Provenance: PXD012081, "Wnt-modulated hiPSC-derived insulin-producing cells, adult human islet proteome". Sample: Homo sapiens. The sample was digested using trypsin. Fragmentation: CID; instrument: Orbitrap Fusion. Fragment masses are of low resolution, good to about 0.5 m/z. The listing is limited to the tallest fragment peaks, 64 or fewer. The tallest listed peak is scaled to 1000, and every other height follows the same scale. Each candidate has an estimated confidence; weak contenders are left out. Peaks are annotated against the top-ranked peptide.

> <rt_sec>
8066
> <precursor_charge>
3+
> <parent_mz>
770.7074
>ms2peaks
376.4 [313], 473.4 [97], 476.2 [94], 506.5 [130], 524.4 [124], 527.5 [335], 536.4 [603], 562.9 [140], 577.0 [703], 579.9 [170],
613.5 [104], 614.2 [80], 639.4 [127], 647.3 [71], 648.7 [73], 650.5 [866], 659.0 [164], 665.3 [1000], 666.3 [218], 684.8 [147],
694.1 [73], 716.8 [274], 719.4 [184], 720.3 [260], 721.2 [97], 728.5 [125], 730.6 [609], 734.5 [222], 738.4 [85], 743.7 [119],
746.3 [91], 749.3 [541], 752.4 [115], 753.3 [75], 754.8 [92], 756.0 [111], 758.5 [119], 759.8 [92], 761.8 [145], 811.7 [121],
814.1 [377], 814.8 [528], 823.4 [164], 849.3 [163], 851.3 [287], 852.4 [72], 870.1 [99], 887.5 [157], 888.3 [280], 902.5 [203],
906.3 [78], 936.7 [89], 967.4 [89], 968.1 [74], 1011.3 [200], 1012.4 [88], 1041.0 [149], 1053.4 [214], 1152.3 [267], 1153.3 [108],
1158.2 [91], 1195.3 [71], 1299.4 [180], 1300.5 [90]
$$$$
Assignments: 376.4 y1+ +K[TMT6plex], 536.4 y2+ +C[Carbamidomethyl], 665.3 y3+ +E, 851.3 y5+ +SV, 1011.3 y6+ +C[Carbamidomethyl], 579.9 y7++ +F, 967.4 y14++, 524.4 b2+ +[TMT6plex]-FM[Oxidation], 720.3 b4+ +PV, 849.3 b5+ +E, 906.3 b6+ +G, 1053.4 b7+ +M[Oxidation], 527.5 b7++, 577.0 b8++ +V, 1299.4 b9+ +F, 650.5 b9++, 730.6 b10++ +C[Carbamidomethyl], 823.4 b12++ +SV, 647.3 y3-H2O+, 746.3 y4-H2O+, 888.3 b13++ or b6-H2O+, 666.3 y3+ iso1, 721.2 b4+ iso1, 852.4 y5+ iso1, 1012.4 y6+ iso1, 1300.5 b9+ iso1
Best candidate: [TMT6plex]-FM[Oxidation]PVEGM[Oxidation]VFC[Carbamidomethyl]SVEC[Carbamidomethyl]K[TMT6plex]
Chance of being right: 0.99
Modifications: a TMT 6/10/11-plex tag on the N-terminus, oxidation on M2, oxidation on M7, carbamidomethylation on C10, carbamidomethylation on C14 and a TMT 6/10/11-plex tag on K15 | Elemental formula: C95[13C]8H162N20[15N]2O29S4 | Theoretical neutral mass: 2309.0970 Da | Precursor error: +1.5 ppm | Matched intensity: 56% | Bond coverage: 12 of 14 | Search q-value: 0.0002 | From protein: Testin (TES, Q9UGI8) | Protein's organism: Homo sapiens | Observed mass: 2309.100 Da | Residues the ladder does not order: P3-V4, S11-V12